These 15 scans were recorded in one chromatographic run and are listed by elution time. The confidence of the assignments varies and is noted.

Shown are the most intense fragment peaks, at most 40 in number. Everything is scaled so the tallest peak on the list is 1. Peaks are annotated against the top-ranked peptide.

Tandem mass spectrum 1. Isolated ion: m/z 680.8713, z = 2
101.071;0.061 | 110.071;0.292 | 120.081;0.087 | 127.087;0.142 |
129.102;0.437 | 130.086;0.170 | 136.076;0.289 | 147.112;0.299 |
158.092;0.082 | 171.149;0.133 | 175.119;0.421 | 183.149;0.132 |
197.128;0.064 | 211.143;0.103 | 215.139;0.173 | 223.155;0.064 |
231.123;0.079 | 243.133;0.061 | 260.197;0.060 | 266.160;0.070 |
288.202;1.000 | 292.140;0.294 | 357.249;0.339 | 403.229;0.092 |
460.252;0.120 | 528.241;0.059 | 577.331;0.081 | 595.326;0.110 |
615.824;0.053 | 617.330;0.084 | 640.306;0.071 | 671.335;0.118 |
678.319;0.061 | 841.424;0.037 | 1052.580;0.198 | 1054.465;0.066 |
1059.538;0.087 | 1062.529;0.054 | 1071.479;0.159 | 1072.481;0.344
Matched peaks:
m/z 101.071: Imm-Q
m/z 110.071: Imm-H
m/z 120.081: Imm-F
m/z 129.102: y1-H2O
m/z 130.086: y1-NH3
m/z 136.076: Imm-Y
m/z 147.112: y1
m/z 260.197: y2
m/z 292.140: b2-NH3
m/z 357.249: y3
m/z 577.331: y5
m/z 595.326: y10 2+
m/z 671.335: b5
m/z 841.424: b7
m/z 1052.580: y9
Peptide: K[Carbamyl]HSQFIGYPIK (very likely, 90%)
Taxon: Dreissena polymorpha

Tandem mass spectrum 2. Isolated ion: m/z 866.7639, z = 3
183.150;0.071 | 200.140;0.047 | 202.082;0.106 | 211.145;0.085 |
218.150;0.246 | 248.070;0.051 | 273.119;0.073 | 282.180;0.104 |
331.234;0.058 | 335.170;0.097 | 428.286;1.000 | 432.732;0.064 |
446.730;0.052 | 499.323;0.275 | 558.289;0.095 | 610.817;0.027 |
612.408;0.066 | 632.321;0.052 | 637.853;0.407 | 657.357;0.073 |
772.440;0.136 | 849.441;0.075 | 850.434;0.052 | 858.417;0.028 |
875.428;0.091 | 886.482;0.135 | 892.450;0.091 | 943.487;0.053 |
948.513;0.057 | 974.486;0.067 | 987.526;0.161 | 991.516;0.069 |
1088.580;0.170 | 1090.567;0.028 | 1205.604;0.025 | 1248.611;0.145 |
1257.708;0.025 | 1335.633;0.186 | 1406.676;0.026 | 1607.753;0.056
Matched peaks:
m/z 183.150: int. PL-CO
m/z 200.140: y2-H2O
m/z 202.082: int. SN
m/z 211.145: int. PL
m/z 218.150: y2
m/z 248.070: int. SC[Carbamidomethyl]
m/z 273.119: int. SNA
m/z 282.180: int. LAP
m/z 331.234: y3
m/z 335.170: b2
m/z 428.286: y4
m/z 446.730: b7 2+
m/z 499.323: y5
m/z 612.408: y6
m/z 632.321: b11 2+
m/z 772.440: y7
m/z 875.428: b7-NH3
m/z 886.482: y8
m/z 892.450: b7
m/z 974.486: b8-NH3
m/z 987.526: y9
m/z 991.516: b8
m/z 1088.580: y10
m/z 1248.611: y11
m/z 1335.633: y12
m/z 1406.676: y13
m/z 1607.753: y15
Peptide: YK[Carbamyl]KTDNVVSNASC[Carbamidomethyl]TTNC[Carbamidomethyl]LAPLAK (very likely, 85%); else YKK[Carbamyl]TDNVVSNASC[Carbamidomethyl]TTNC[Carbamidomethyl]LAPLAK (long shot, 5%)
The peaks do not settle the modification site.
Taxon: Dreissena polymorpha

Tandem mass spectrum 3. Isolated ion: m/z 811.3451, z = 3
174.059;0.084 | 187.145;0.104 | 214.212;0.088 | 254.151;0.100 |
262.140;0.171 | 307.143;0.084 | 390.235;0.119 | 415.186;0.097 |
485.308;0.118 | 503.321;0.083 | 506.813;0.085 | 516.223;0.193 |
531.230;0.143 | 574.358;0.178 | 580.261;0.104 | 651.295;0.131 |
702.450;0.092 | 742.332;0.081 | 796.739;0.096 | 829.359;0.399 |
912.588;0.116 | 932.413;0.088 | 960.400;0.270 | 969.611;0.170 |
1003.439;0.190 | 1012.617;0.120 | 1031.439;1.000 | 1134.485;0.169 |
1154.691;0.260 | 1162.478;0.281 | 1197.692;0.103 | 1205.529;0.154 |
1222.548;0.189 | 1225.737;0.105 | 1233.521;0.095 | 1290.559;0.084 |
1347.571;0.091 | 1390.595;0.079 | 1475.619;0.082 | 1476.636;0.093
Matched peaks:
m/z 307.143: y2
m/z 580.261: y4
m/z 651.295: y5
m/z 1205.529: y11-NH3
m/z 1222.548: y11
Peptide: EGIC[Carbamidomethyl]GSC[Carbamidomethyl]AM[Oxidation]NIGGENTLAC[Carbamidomethyl]LC[Carbamidomethyl]K selected as M+1 (toss-up, 60%)

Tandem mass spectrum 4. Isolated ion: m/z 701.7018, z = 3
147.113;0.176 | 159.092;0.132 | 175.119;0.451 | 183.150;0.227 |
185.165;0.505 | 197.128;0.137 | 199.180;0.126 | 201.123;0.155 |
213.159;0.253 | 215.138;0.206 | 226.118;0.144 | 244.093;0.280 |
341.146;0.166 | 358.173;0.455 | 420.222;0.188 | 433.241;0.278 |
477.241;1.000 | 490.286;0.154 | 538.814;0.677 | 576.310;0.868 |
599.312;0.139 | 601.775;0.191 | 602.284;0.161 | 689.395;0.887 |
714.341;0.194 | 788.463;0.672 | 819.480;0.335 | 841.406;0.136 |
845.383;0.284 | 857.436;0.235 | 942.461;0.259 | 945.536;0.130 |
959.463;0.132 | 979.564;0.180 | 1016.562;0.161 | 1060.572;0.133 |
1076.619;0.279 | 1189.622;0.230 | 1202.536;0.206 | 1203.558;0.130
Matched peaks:
m/z 175.119: y1
m/z 185.165: int. IV-CO
m/z 213.159: int. IV
m/z 244.093: int. QD
m/z 341.146: b3-NH3
m/z 358.173: b3
m/z 420.222: y4
m/z 477.241: y5
m/z 576.310: y6
m/z 601.775: b11 2+
m/z 689.395: y7
m/z 788.463: y8
m/z 959.463: b9
m/z 1202.536: b11
Peptide: DAK[Carbamyl]MDKAGVQDIVLVGGSTR (very likely, 85%)
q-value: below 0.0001; Taxon: Dreissena polymorpha

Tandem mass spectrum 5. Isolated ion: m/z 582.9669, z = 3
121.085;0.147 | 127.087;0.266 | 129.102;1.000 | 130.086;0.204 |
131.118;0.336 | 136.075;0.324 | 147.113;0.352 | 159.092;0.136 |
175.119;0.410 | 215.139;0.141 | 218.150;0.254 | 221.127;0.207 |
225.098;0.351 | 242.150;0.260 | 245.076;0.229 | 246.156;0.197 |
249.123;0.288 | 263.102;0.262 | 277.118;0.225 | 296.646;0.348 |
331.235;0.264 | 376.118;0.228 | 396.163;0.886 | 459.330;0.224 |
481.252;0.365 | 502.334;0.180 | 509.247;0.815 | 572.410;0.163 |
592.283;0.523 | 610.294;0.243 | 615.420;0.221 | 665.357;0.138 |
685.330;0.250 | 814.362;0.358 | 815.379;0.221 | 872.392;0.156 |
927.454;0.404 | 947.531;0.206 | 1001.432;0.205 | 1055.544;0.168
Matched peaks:
m/z 129.102: y1-H2O
m/z 130.086: y1-NH3
m/z 147.113: y1
m/z 215.139: int. IT
m/z 218.150: y2
m/z 221.127: int. TF-CO
m/z 225.098: b2
m/z 245.076: int. DE
m/z 249.123: int. TF
m/z 263.102: int. FD
m/z 296.646: b6-H2O 2+
m/z 331.235: y3
m/z 376.118: int. DEM
m/z 396.163: b4
m/z 481.252: a5
m/z 502.334: y4
m/z 509.247: b5
m/z 592.283: b6-H2O
m/z 610.294: b6
m/z 615.420: y5
m/z 872.392: b8
m/z 1001.432: b9
Peptide: HSGNITFDEMIK[Carbamyl]IAK (very likely, 90%)
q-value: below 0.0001; Taxon: Dreissena polymorpha

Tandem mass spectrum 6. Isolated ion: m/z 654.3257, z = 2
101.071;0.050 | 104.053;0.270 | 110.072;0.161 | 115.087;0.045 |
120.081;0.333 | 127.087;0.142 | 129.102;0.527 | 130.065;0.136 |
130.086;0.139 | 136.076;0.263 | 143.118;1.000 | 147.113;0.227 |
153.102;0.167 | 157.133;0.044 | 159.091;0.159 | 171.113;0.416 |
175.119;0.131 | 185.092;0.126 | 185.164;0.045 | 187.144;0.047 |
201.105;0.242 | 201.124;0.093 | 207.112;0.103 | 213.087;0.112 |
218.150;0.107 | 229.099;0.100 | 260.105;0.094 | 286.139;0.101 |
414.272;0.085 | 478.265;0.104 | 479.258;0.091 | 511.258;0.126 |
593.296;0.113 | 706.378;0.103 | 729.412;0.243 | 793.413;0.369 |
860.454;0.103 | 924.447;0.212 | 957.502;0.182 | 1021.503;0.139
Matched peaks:
m/z 104.053: Imm-M
m/z 129.102: y1-H2O
m/z 130.086: y1-NH3
m/z 143.118: a2
m/z 147.113: y1
m/z 153.102: b2-H2O
m/z 171.113: b2
m/z 185.092: int. DP-CO
m/z 201.105: int. PM-CO
m/z 201.124: y2-NH3
m/z 213.087: int. DP
m/z 218.150: y2
m/z 229.099: int. PM
m/z 286.139: b3
m/z 414.272: y4-CH4SO
m/z 478.265: y4
m/z 479.258: y9-CH4SO 2+
m/z 511.258: y9 2+
m/z 593.296: y5
m/z 706.378: y6
m/z 729.412: y7-CH4SO
m/z 793.413: y7
m/z 860.454: y8-CH4SO
m/z 924.447: y8
m/z 957.502: y9-CH4SO
m/z 1021.503: y9
Peptide: GIDPMSLDM[Oxidation]LAK selected as M+1 (near certain, 99%)
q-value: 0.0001; Taxon: Dreissena polymorpha

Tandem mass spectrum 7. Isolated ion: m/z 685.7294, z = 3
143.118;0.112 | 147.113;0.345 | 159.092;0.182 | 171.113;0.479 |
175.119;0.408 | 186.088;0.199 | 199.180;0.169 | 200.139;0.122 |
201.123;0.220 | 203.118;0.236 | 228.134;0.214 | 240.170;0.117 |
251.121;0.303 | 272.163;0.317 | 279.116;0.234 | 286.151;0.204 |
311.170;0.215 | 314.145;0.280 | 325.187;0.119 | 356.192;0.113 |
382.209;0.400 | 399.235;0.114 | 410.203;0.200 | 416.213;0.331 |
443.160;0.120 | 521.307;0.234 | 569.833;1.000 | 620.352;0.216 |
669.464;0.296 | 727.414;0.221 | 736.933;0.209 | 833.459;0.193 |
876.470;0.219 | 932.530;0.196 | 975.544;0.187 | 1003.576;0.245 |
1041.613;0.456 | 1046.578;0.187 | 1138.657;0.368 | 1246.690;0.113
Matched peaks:
m/z 143.118: a2
m/z 147.113: y1
m/z 171.113: b2
m/z 356.192: b4
m/z 410.203: b5-NH3
m/z 876.470: y8
m/z 975.544: y9
m/z 1046.578: y10
m/z 1246.690: y12
Peptide: LGANAILGVSLAVC[Carbamidomethyl]KAGAAK[Carbamyl]K (long shot, 25%); else LGANAILGVSLAVC[Carbamidomethyl]K[Carbamyl]AGAAKK (long shot, 15%)
The peaks do not settle the modification site.

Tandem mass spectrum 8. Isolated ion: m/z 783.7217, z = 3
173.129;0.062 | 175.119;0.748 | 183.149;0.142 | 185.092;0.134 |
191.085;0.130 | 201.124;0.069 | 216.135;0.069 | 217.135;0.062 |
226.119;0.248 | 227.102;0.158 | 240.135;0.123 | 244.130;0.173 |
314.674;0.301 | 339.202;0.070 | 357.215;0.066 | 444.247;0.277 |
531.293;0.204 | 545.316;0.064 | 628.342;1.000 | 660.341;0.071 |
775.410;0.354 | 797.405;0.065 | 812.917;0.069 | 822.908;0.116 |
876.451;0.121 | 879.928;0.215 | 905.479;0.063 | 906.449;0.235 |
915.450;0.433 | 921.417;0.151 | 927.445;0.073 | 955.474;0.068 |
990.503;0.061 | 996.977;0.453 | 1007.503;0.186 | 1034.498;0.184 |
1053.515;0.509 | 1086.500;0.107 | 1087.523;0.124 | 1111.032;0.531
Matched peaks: no assignments
Peptide: unknown

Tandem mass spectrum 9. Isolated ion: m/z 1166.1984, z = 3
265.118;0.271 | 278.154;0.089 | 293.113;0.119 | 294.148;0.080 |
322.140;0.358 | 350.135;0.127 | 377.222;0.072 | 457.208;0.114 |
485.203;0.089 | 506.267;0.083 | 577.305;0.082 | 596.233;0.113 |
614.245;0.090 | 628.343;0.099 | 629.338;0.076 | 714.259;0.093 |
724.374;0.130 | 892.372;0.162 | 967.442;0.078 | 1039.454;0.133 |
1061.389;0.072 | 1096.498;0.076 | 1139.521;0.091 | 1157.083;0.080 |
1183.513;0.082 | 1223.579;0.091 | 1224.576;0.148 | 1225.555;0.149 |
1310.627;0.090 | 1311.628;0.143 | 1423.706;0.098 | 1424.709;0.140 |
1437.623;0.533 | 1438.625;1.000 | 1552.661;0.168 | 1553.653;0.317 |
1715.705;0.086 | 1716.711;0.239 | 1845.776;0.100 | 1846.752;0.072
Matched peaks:
m/z 278.154: y2
m/z 892.372: b7
m/z 1039.454: b8
m/z 1223.579: y10
m/z 1224.576: y10 isotope
Peptide: FRC[Carbamidomethyl]PEAMFQPSFLGM[Oxidation]ESAGIHETTYNSIMK selected as M+1 (toss-up, 45%); else FRC[Carbamidomethyl]PEAMFQPSFLGM[Oxidation]ESAGIHETTYN[Deamidated]SIMK (long shot, 5%)
The extra dalton could be deamidation or an isotope peak.

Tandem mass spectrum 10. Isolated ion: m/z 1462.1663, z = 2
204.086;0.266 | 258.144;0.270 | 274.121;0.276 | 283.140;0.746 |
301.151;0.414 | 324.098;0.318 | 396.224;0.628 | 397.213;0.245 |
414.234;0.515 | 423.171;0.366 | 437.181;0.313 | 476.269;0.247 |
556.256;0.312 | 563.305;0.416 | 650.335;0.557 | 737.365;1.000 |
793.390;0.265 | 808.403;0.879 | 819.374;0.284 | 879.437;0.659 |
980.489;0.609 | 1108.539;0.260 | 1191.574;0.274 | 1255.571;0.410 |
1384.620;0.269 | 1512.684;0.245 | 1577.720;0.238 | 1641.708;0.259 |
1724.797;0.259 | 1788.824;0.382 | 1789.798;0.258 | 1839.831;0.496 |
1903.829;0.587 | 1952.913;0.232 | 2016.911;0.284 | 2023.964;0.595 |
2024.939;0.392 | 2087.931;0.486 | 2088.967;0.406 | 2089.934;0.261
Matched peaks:
m/z 258.144: y2-H2O
m/z 274.121: int. LC[Carbamidomethyl]
m/z 283.140: b2-H2O
m/z 301.151: b2
m/z 324.098: int. C[Carbamidomethyl]Y
m/z 396.224: b3-H2O
m/z 397.213: b3-NH3
m/z 414.234: b3
m/z 423.171: int. C[Carbamidomethyl]YV
m/z 437.181: int. LC[Carbamidomethyl]Y
m/z 476.269: y4
m/z 556.256: b4-H2O
m/z 563.305: y5
m/z 650.335: y6
m/z 737.365: y7
m/z 808.403: y8
m/z 819.374: b6-NH3
m/z 879.437: y9
m/z 980.489: y10
m/z 1108.539: y11
m/z 1255.571: y12
m/z 1384.620: y13
m/z 1512.684: y14
m/z 1577.720: y15-CH4SO
m/z 1641.708: y15
m/z 1724.797: y16-CH4SO
m/z 1788.824: y16
m/z 1839.831: y17-CH4SO
m/z 1903.829: y17
m/z 1952.913: y18-CH4SO
m/z 2016.911: y18
m/z 2087.931: y19
Peptide: EK[Carbamyl]LC[Carbamidomethyl]YVALDFEQEM[Oxidation]QTAASSSSLEK (very likely, 90%)

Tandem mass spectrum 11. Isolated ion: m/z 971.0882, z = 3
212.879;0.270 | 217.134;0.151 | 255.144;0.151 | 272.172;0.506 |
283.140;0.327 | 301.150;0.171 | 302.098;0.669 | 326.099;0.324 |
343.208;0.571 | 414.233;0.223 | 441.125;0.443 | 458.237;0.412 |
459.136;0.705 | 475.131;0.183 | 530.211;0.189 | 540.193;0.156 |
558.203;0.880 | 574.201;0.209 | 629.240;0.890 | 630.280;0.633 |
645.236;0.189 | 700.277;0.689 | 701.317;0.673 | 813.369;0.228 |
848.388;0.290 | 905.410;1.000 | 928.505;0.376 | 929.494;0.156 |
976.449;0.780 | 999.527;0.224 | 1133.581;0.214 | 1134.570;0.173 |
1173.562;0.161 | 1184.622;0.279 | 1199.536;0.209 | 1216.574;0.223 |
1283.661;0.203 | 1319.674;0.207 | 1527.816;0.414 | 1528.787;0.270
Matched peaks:
m/z 255.144: y2-NH3
m/z 272.172: y2
m/z 302.098: int. DDA
m/z 343.208: y3
m/z 458.237: y4
m/z 630.280: y6
m/z 701.317: y7
m/z 848.388: y8
m/z 905.410: y9
m/z 976.449: y10
Peptide: C[Carbamidomethyl]DEDVAALVIDNGSGMC[Carbamidomethyl]KAGFAGDDAPR (very likely, 90%)
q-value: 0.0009; Taxon: Dreissena polymorpha

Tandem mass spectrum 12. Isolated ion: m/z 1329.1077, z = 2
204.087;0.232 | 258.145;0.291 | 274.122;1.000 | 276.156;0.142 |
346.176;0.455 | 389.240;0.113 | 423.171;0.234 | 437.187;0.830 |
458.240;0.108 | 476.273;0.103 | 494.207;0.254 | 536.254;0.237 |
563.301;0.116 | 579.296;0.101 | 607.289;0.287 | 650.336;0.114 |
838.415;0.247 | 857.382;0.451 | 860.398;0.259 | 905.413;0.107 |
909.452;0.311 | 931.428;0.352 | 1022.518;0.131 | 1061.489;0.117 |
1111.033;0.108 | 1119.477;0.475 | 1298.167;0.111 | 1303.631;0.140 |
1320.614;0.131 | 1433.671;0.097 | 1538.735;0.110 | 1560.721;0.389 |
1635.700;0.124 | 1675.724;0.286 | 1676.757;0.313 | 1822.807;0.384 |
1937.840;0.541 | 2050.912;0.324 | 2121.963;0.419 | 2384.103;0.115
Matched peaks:
m/z 258.145: y2-H2O
m/z 274.122: b2
m/z 276.156: y2
m/z 389.240: y3
m/z 423.171: int. C[Carbamidomethyl]YV
m/z 437.187: b3
m/z 476.273: y4
m/z 494.207: int. C[Carbamidomethyl]YVA
m/z 536.254: b4
m/z 563.301: y5
m/z 579.296: a5
m/z 607.289: b5
m/z 650.336: y6
m/z 838.415: y8
m/z 909.452: y9
m/z 1022.518: y10
m/z 1061.489: y19 2+
m/z 1111.033: y20 2+
m/z 1119.477: b9
m/z 1320.614: prec-NH3 2+
m/z 1538.735: y14
m/z 1635.700: b13
m/z 1675.724: y15
m/z 1822.807: y16
m/z 1937.840: y17
m/z 2050.912: y18
m/z 2121.963: y19
m/z 2384.103: y21
Peptide: LC[Carbamidomethyl]YVALDFDQEMQIASTSSSLEK plus a sodium ion in place of a proton (+21.982 Da), site not determined (very likely, 90%)
Taxon: Dreissena polymorpha

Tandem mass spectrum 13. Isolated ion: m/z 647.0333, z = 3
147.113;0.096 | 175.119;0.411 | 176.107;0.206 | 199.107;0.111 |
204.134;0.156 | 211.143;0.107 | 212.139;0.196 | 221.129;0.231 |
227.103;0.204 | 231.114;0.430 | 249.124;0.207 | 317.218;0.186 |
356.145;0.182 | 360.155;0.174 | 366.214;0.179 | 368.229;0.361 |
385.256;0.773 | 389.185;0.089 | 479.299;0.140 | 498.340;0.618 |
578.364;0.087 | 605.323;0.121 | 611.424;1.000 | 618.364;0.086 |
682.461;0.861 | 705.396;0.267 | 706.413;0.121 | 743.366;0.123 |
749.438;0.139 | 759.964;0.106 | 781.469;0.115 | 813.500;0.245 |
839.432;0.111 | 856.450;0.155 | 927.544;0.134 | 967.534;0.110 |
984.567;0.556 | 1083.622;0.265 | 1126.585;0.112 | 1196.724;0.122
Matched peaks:
m/z 175.119: y1
m/z 199.107: int. EP-CO
m/z 211.143: int. LP
m/z 221.129: a2
m/z 227.103: int. EP
m/z 231.114: b2-H2O
m/z 249.124: b2
m/z 360.155: b3-H2O
m/z 366.214: int. PPK[Carbamyl]
m/z 368.229: y3-NH3
m/z 385.256: y3
m/z 479.299: int. PPK[Carbamyl]L
m/z 498.340: y4
m/z 578.364: int. PPK[Carbamyl]LV
m/z 611.424: y5
m/z 682.461: y6
m/z 743.366: b6
m/z 781.469: y14 2+
m/z 813.500: y7
m/z 839.432: b7-NH3
m/z 856.450: b7
m/z 927.544: y8
m/z 967.534: y9-NH3
m/z 984.567: y9
m/z 1126.585: b10
m/z 1196.724: y11
Peptide: FTEPPK[Carbamyl]LVGNMALLPLR (very likely, 90%)
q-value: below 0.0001; Taxon: Dreissena polymorpha

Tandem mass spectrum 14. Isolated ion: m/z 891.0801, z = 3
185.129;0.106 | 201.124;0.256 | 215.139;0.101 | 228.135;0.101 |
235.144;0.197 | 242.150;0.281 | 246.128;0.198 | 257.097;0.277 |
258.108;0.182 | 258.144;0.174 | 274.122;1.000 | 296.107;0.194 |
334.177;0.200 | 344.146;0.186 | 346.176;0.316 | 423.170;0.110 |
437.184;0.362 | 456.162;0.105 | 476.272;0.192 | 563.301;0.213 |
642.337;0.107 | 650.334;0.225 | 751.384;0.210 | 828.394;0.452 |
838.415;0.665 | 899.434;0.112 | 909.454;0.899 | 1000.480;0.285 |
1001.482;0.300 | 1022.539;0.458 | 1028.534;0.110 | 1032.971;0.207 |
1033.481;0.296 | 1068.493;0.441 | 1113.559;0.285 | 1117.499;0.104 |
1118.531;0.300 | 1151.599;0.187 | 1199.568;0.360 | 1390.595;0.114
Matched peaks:
m/z 185.129: int. AL
m/z 201.124: int. SL
m/z 242.150: int. QI
m/z 246.128: a2
m/z 258.108: int. QE
m/z 258.144: y2-H2O
m/z 274.122: b2
m/z 334.177: int. YVA
m/z 423.170: int. C[Carbamidomethyl]YV
m/z 437.184: b3
m/z 476.272: y4
m/z 563.301: y5
m/z 650.334: y6
m/z 751.384: y7
m/z 838.415: y8
m/z 909.454: y9
m/z 1022.539: y10
m/z 1032.971: y18 2+
m/z 1033.481: y18 2+ isotope
m/z 1068.493: y19 2+
m/z 1199.568: y21 2+
m/z 1390.595: b11
Peptide: LC[Carbamidomethyl]YVALDFEQEMQIASTSSSLEK plus a sodium ion in place of a proton (+21.982 Da), site not determined (very likely, 90%)
Taxon: Dreissena polymorpha

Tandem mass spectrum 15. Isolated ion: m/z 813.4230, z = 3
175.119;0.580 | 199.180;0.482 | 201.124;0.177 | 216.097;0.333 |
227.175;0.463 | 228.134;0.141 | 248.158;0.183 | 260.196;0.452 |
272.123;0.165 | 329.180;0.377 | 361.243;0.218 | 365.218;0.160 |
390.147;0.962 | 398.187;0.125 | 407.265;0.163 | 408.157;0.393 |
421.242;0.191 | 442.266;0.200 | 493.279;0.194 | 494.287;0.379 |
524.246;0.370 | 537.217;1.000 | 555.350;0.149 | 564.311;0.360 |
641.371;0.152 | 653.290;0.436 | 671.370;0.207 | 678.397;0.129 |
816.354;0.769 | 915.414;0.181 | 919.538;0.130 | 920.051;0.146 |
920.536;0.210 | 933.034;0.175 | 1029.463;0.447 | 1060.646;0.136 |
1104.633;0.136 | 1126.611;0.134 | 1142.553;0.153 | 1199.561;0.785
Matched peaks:
m/z 175.119: y1
m/z 272.123: int. GVD
m/z 421.242: b8 2+
m/z 524.246: y4
m/z 653.290: y5
m/z 671.370: b6
m/z 816.354: y6
m/z 915.414: y7
m/z 1029.463: y8
m/z 1126.611: b11
m/z 1142.553: y9
m/z 1199.561: y10
Peptide: K[Carbamyl]GTDLLLGVDALGLNVYEFSDR (toss-up, 60%); else [Carbamyl]-KGTDLLLGVDALGLNVYEFSDR (long shot, 25%)
The peaks do not settle the modification site.
Taxon: Dreissena polymorpha

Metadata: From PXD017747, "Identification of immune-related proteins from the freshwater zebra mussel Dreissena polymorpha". The analysed material came from Dreissena polymorpha. Digested with trypsin. These spectra were measured on Q Exactive HF.